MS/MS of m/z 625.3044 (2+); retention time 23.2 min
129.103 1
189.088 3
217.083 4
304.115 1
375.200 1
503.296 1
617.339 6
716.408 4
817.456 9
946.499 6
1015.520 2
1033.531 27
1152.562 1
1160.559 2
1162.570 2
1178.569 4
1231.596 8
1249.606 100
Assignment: SESETVNKERA, firm, 99%
PTMs: none
Chemical formula: C49H84N16O22
Monoisotopic mass: 1248.5946 Da
Intensity explained: 92%
Bonds covered: 9 of 10
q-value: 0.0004
Source protein: Ankyrin repeat and LEM domain-containing protein 2 (ANKLE2, Q86XL3)
Organism: Homo sapiens
Residues whose order the peaks leave open: E9-R10
Peak annotations:
y3: 375.200
y4: 503.296
y5: 617.339
y6: 716.408
y7: 817.456
y8: 946.499
y9: 1033.531
y10: 1162.570
b2: 217.083
b3: 304.115
b10: 1160.559
y9-H2O: 1015.520
a2: 189.088
p: 1249.606

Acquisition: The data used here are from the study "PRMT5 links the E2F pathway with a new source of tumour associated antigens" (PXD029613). Sample: Homo sapiens. Immunopeptidomics of HLA class I peptides from HCT116 colon cancer cells treated with the PRMT5 inhibitor T1-44 or DMSO vehicle. The aim is to find retained-intron-derived peptides presented on MHC class I after PRMT5 inhibition. The sample: strain: HCT116; material: colon cancer cells. The analysis was done without digesting the sample with a protease. Spectra from Orbitrap Fusion Lumos.